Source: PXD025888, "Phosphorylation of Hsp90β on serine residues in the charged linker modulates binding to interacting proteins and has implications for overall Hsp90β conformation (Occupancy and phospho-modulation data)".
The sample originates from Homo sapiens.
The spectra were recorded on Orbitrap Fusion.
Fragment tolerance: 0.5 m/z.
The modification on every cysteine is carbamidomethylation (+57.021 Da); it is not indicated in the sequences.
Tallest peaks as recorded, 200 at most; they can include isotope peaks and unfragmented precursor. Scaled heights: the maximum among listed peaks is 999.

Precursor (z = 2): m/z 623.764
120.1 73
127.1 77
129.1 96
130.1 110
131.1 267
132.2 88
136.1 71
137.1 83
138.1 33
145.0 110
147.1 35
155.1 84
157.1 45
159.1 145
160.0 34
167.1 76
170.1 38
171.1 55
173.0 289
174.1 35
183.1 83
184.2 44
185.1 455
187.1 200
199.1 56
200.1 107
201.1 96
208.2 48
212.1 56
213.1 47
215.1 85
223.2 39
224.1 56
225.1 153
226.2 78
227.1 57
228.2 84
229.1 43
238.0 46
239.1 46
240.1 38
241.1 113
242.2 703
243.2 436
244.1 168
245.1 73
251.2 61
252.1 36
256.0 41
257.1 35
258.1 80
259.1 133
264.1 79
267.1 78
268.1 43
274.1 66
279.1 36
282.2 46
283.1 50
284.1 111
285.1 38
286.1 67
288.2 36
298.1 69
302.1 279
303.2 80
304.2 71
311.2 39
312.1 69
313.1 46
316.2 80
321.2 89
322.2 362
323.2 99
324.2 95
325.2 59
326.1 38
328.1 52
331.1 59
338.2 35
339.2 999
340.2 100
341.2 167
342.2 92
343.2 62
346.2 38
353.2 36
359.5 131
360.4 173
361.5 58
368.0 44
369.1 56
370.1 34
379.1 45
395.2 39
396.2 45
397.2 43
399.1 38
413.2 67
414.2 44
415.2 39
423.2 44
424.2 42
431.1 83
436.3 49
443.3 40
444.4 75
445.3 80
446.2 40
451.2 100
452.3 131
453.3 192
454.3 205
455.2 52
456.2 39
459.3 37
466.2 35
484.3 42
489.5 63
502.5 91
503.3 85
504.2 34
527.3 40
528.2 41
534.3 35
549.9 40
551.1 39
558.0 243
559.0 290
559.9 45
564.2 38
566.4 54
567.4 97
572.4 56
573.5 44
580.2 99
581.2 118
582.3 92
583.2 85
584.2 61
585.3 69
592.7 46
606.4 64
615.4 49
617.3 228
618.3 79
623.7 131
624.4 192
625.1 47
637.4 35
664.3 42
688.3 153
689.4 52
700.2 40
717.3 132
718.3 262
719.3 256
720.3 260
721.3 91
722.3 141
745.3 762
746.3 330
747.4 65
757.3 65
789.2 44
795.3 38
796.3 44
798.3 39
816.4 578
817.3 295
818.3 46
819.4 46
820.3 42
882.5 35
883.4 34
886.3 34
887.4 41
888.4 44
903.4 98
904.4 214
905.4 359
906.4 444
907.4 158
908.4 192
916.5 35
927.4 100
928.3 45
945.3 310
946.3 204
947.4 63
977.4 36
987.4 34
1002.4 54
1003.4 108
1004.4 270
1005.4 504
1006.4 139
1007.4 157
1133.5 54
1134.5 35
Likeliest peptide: DGEEAGAYDGPR(+10.01) (confidence 99%)
PTMs: a heavy SILAC label on R12 | Share of listed intensity explained: 31% | Source protein: Protein disulfide-isomerase A3 (PDIA3, P30101) | Observed mass: 1245.513 Da | Stretches of unproven order: D1-G2
Explained peaks: 136.1 -> Y immonium | 145.0 -> a2 | 167.1 -> y1-18 | 173.0 -> b2 | 185.1 -> y1 | 264.1 -> y2-18 | 274.1 -> a3 | 282.2 -> y2 | 284.1 -> b3-18 | 302.1 -> b3 | 321.2 -> y3-18 | 322.2 -> y3-17 | 339.2 -> y3 | 413.2 -> b4-18 | 431.1 -> b4 | 454.3 -> y4 | 455.2 -> y4 13C | 617.3 -> y5 | 618.3 -> y5 13C | 688.3 -> y6 | 689.4 -> y6 13C | 745.3 -> y7 | 746.3 -> y7 13C | 816.4 -> y8 | 817.3 -> y8 13C | 908.4 -> b9 | 927.4 -> y9-18 | 945.3 -> y9 | 946.3 -> y9 13C